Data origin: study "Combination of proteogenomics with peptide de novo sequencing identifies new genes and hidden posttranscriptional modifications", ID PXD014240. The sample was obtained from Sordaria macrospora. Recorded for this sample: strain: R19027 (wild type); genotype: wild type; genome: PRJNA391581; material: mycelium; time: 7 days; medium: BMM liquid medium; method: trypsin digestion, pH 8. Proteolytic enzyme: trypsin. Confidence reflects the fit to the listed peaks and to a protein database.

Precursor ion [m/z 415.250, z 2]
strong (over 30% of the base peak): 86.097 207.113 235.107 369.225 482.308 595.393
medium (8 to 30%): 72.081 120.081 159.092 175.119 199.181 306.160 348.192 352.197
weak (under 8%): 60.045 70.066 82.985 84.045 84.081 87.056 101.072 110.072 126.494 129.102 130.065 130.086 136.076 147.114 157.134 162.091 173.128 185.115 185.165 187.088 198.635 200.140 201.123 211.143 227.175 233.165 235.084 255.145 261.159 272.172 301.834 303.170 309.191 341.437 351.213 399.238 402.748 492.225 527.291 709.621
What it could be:
- SFLLPPR (prob. 0.99)
PTMs: none; Molecular formula: C40H64N10O9; Calculated mass: 828.4858 Da; Explained intensity: 81%; From protein: Uncharacterized protein (SMACR_03386, A0A8S8ZVD7); Residues: 93-99; Neutral mass: 828.485 Da
What each peak is:
ion	m/z
a(1)	60.045
imm(P)	70.066
imm(L/I)	86.097
imm(F)	120.081
y(1)	175.119
internal-LL-28	199.181
a(2)	207.113
internal-LP	211.143
internal-LL	227.175
internal-FL-28	233.165
b(2)	235.107
y(2)-17	255.145
internal-FL	261.159
y(2)	272.172
b(3)	348.192
y(3)-18	351.213
y(3)-17	352.197
y(3)	369.225
y(4)	482.308
y(5)	595.393